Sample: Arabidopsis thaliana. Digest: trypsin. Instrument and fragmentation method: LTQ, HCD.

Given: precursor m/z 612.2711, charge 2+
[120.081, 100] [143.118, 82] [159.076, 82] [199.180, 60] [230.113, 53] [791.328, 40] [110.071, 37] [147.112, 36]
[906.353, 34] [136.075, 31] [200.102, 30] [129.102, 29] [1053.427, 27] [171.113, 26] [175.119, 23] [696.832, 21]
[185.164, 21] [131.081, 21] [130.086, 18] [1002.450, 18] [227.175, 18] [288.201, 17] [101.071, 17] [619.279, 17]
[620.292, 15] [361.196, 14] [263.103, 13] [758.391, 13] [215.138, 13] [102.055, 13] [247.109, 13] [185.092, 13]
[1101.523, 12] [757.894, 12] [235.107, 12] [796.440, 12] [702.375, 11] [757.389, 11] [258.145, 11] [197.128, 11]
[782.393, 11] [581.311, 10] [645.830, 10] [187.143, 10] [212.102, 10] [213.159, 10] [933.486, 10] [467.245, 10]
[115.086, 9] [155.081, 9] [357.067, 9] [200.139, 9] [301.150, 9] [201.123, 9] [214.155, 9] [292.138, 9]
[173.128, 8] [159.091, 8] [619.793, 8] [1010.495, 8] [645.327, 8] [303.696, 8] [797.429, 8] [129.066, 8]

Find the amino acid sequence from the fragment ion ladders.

Precursor at m/z 612.2711 and 2+, hence neutral mass 1222.528 Da.

Reading the y ions from the C-terminus, with water plus a proton (19.018) as the start:
y1 175.119: +156.101 = R
y2 361.196: +186.077 = W
y4 619.279: +258.083 = tentatively E + E
y6 791.328: +172.049 = a gap consistent with D + G
y7 906.353: +115.025 = D
y8 1053.427: +147.074 = F
Gap from the last y ion to MH+: 170.11 = a gap consistent with A + V, or G + L/I

Reading, N- to C-terminus: (170.11 Da)FD(172.049 Da)(258.083 Da)WR (unresolved stretches are given as masses).

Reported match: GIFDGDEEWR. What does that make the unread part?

GI accounts for the 170.11 gap (calc. 170.106).
GD accounts for the 172.049 gap (calc. 172.048).
EE accounts for the 258.083 gap (calc. 258.085).
Peptide mass: 1222.525 Da (calculated).

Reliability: 99%
Ion assignments:
- y1, 175.119
- y2, 361.196
- y4, 619.279
- y6, 791.328
- y7, 906.353
- y8, 1053.427
- b2, 171.113
- a2, 143.118
- imm(E), 102.055
- imm(F), 120.081
- imm(W), 159.091